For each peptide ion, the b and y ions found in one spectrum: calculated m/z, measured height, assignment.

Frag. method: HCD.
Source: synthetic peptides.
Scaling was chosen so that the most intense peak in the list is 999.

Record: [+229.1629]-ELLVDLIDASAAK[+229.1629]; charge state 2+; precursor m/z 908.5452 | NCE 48
359.213	999	b1
376.276	190	y1
447.313	130	y2
472.297	659	b2
518.350	60	y3
585.381	340	b3
605.382	60	y4
676.419	80	y5
684.449	90	b4
791.446	30	y6
799.476	330	b5
904.530	10	y7
912.560	40	b6
1140.671	20	b8

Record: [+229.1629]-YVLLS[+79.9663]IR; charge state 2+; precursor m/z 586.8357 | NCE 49
175.119	869	y1
288.203	240	y2
393.234	849	b1
492.302	999	b2
605.386	549	b3
718.470	80	b4

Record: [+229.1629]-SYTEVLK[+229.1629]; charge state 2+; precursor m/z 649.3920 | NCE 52
317.202	999	b1
376.276	410	y1
480.266	470	b2
489.360	180	y2
581.313	340	b3
588.428	60	y3
710.356	450	b4
717.471	20	y4
809.424	40	b5
818.518	20	y5

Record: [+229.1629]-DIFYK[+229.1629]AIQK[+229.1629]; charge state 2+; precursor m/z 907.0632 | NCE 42
345.197	999	b1
376.276	340	y1
458.281	420	b2
504.334	300	y2
523.360	30	y5^2
563.339	80	b5^2
598.858	70	b6^2
604.892	40	y6^2
605.350	430	b3
617.418	130	y3
655.400	20	b7^2
678.426	30	y7^2
688.456	210	y4
719.429	10	b8^2
734.968	50	y8^2
768.413	190	b4
1045.713	60	y5
1125.671	190	b5
1196.708	150	b6
1208.777	40	y6
1309.792	40	b7
1355.845	30	y7
1437.851	20	b8
1468.929	10	y8

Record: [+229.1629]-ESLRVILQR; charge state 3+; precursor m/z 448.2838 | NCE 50
175.119	999	y1
303.178	170	y2
358.219	849	b4^2
359.213	859	b1
407.753	110	b5^2
416.262	260	y3
446.245	949	b2
464.295	30	b6^2
492.819	20	y8^2
529.346	230	y4
559.329	330	b3
628.414	200	y5
715.430	20	b4
784.515	10	y6
814.498	10	b5

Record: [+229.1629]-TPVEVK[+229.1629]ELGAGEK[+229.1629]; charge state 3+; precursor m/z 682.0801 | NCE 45
253.163	10	y2^2
331.218	999	b1
376.276	949	y1
428.271	20	b2
505.318	130	y2
527.339	160	b3
556.858	60	b6^2
562.340	370	y3
621.379	130	b7^2
633.377	230	y4
645.395	80	y8^2
656.382	480	b4
690.398	629	y5
694.929	100	y9^2
706.432	50	b9^2
741.950	10	b10^2
755.450	160	b5
759.451	70	y10^2
770.461	40	b11^2
803.482	370	y6
808.985	30	y11^2
834.982	20	b12^2
857.511	180	y12^2
932.525	300	y7
1289.783	50	y8
1388.851	20	y9
1539.915	20	b11

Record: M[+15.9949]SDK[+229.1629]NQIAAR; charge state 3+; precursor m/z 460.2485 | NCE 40
175.119	999	y1
235.075	110	b2
246.156	260	y2
317.193	999	y3
411.205	20	b5^2
430.277	739	y4
515.322	170	y7^2
558.336	250	y5
572.835	120	y8^2
616.351	100	y9^2
672.379	230	y6

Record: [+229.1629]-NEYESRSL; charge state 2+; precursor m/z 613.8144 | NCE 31
132.102	60	y1
219.134	170	y2
344.213	150	b1
375.235	30	y3
462.267	729	y4
473.256	320	b2
504.751	470	b6^2
548.267	140	b7^2
591.310	80	y5
636.319	260	b3
754.373	240	y6
765.362	999	b4
852.394	170	b5
883.416	130	y7

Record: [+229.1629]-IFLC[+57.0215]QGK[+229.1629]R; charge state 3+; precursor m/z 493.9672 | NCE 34
175.119	559	y1
266.692	40	y2^2
295.203	140	y3^2
343.254	490	b1
359.232	160	y4^2
439.247	100	y5^2
490.323	829	b2
495.789	170	y6^2
569.324	999	y7^2
603.407	719	b3
653.391	460	b7^2
763.437	140	b4
877.488	50	y5

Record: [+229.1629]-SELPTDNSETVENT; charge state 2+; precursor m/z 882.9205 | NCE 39
120.066	50	y1
234.108	50	y2
317.202	100	b1
446.245	689	b2
559.329	999	b3
656.382	50	b4
757.429	150	b5
872.456	380	b6
986.499	130	b7
1073.531	50	b8
1202.574	60	b9
1303.621	30	b10

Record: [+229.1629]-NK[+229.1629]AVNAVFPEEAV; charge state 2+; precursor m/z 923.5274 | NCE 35
118.086	50	y1
189.123	30	y2
318.166	30	y3
344.213	30	b1
528.832	999	b6^2
544.261	190	y5
578.366	889	b7^2
651.900	380	b8^2
691.330	50	y6
701.471	60	b2
764.948	60	b10^2
772.508	80	b3
829.469	30	b11^2
871.577	80	b4
985.620	130	b5
1056.657	240	b6
1155.725	250	b7
1302.793	130	b8